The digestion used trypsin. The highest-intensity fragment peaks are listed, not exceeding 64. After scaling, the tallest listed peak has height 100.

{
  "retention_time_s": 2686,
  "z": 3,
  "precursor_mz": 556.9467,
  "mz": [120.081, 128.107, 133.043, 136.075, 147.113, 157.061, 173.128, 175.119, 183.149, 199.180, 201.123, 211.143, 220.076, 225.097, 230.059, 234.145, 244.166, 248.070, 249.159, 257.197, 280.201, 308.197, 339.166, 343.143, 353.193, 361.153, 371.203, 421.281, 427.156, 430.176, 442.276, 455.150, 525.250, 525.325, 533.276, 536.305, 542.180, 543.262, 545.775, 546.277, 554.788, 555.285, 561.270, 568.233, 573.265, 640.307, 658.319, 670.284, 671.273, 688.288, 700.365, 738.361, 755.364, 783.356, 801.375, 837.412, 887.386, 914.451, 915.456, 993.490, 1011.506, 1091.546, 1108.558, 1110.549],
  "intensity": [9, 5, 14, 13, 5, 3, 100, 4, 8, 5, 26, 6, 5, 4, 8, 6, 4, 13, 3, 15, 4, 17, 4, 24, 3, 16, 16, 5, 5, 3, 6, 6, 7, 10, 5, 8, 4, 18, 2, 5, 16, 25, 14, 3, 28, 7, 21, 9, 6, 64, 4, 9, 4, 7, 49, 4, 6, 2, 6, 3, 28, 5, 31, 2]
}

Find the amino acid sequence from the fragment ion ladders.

With a charge of 3+, the precursor at m/z 556.9467 amounts to 1667.818 Da as a neutral molecule.

y series, read from the C-terminus, beginning at water plus a proton (19.018):
y1 147.113: +128.095 = K
y2 234.145: +87.032 = S
y3 371.203: +137.058 = H
y5 573.265: +202.062 = possibly A + M, or D + S
y6 688.288: +115.023 = a mass that would fit D
y7 801.375: +113.087 = L/I
y8 914.451: +113.076 = L/I
y9 1011.506: +97.055 = P
y10 1108.558: +97.052 = P
From the last y ion to the intact peptide (MH+): 560.27 = an open gap

For the b series, read from the N-terminus and start from a proton (1.007):
b2 201.123: +200.116 = possibly L/I + S, or T + V
b3 361.153: +160.030 = C(+57.02)
b5 561.270: +200.117 = possibly L/I + S, or T + V
b6 658.319: +97.049 = P
b7 755.364: +97.045 = P

Together the steps give [200.116]C(cam)[200.117]PPLL[115.023][202.062]HSK, with each open stretch written as its mass. L stands for leucine or isoleucine, which have the same mass.

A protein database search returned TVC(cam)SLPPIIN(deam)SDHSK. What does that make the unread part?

TV weighs 200.116, for the gap of 200.116.
SL weighs 200.116, for the gap of 200.117.
N(deam) weighs 115.027, for the gap of 115.023.
SD weighs 202.059, for the gap of 202.062.
Whole peptide: calculated 1667.819 Da, measured 1667.818.

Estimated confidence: almost certain
Ion assignments:
a(2) 173.13
y(6) 688.29
y(7) 801.38
y(10) 1108.56
y(5) 573.27
y(9) 1011.51
b(2) 201.12
b(3)-H2O 343.14
b(6) 658.32
b(5)-H2O 543.26
int(LPP) 308.20
y(10)²⁺ 554.79
b(3) 361.15
y(3) 371.20
b(5) 561.27
immonium C(cam) 133.04
int(C(cam)S) 248.07
y(6)-H2O 670.28
int(PPIIN(deam)) 536.31
int(C(cam)S-H2O) 230.06
int(LP-CO) 183.15
y(7)-H2O 783.36
b(6)-H2O 640.31
int(LP) 211.14
y(6)-NH3 671.27
y(2) 234.15
int(N(deam)SDH) 455.15
y(1) 147.11
y(10)-NH3 1091.55
a(5) 533.28
int(SDHS) 427.16
y(10)-NH3²⁺ 546.28
int(C(cam)S-CO) 220.08
int(LPPI) 421.28
b(7) 755.36
int(HS) 225.10
y(3)-H2O 353.19
b(4)-H2O 430.18
y(9)-H2O 993.49
y(10)-H2O²⁺ 545.78
y(8) 914.45